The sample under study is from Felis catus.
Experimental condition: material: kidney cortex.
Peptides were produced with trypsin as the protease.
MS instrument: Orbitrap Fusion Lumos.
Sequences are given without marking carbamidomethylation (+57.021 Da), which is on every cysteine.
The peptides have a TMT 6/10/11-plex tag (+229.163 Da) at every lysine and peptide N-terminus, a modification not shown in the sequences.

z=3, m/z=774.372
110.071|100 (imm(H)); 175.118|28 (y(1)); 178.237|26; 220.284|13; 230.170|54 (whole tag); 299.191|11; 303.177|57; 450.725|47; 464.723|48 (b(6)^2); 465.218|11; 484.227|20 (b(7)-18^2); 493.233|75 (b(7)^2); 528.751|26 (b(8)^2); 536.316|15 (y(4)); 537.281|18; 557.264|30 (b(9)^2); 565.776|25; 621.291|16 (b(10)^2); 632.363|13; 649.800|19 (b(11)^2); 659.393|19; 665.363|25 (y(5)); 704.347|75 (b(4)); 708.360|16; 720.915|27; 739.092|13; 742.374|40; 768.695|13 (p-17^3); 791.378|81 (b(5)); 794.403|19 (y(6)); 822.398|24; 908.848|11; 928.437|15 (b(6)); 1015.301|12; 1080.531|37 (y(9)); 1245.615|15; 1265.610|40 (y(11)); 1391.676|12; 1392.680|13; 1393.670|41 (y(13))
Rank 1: VMEDSHGAGQGQTEELTFR
Probability correct: 0.99
Modified residues: only the fixed ones
Elemental formula: C94[13C]4H154N27[15N]O35S
Calculated mass: 2320.0957 Da
Explained intensity: 65%
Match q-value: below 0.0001
Source protein: Fibulin 2 (FBLN2, A0ABI7XDU6)
Residues: 273-291
Taxon: Felis catus